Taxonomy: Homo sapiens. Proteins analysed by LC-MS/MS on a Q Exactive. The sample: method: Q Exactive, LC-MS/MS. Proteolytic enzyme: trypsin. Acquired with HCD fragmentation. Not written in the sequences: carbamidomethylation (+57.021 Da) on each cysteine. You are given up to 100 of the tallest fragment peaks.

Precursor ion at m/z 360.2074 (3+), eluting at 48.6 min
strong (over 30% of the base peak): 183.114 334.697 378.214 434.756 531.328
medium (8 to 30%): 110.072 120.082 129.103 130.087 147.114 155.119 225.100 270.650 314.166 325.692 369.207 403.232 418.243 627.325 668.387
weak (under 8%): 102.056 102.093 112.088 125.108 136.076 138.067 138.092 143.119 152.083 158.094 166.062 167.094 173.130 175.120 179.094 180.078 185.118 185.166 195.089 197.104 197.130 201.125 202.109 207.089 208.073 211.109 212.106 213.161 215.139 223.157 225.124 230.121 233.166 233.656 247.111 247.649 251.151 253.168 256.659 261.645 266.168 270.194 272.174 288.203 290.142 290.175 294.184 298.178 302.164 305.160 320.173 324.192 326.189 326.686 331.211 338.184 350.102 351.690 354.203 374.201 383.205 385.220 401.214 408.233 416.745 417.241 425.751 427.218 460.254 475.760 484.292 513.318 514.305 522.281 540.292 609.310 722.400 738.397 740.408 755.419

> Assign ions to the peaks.
147.114,y_1+ +K
418.243,y_3+ +RD
531.328,y_4+ +L
266.168,y_4++
668.387,y_5+ +H
334.697,y_5++
755.419,y_6+ +S
378.214,y_6++
434.756,y_7++ +L
290.175,y_7+++
484.292,y_8++ +V
211.109,b_2+ +(-17.03)-QV
324.192,b_3+ +L
129.103,y_1-H2O+
130.087,y_1-NH3+
401.214,y_3-NH3+
513.318,y_4-H2O+
514.305,y_4-NH3+
325.692,y_5-H2O++
738.397,y_6-NH3+
369.207,y_6-H2O++
425.751,y_7-H2O++
183.114,a_2+
354.203,parent-H2O+++
173.130,internal LS-CO
185.166,internal VL-CO
197.104,internal SH-CO
201.125,internal LS
207.089,internal SH-H2O
213.161,internal VL
223.157,internal HL-CO
225.100,internal SH
251.151,internal HL
270.194,internal LR
320.173,internal LSH-H2O
338.184,internal LSH
385.220,internal LRD
522.281,internal HLRD
110.072,immonium H
112.088,immonium R-NH3

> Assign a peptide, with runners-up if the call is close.
(-17.03)-QVLSHLRDK
ID confidence: confident